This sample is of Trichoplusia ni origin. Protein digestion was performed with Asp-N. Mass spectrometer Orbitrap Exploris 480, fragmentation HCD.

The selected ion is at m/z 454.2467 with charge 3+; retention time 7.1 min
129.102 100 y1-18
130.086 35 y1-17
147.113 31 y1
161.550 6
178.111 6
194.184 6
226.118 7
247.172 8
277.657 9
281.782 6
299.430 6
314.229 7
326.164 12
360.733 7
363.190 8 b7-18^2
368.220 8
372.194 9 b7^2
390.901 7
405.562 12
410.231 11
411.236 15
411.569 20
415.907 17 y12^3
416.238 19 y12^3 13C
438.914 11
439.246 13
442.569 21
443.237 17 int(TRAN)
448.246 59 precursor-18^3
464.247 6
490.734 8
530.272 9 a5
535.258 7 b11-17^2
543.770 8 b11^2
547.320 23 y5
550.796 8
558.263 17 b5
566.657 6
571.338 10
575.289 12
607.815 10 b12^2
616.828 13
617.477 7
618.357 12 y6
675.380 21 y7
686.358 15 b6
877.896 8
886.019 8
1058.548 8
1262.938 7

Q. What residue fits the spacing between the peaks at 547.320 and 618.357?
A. Delta = 71.037; match: alanine (A) (residue mass 71.037).

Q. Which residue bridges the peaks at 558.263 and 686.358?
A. Gap of 128.095 observed, consistent with residue mass 128.095 for lysine (K).

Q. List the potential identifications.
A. DTRANKGASNAKK, probability 0.99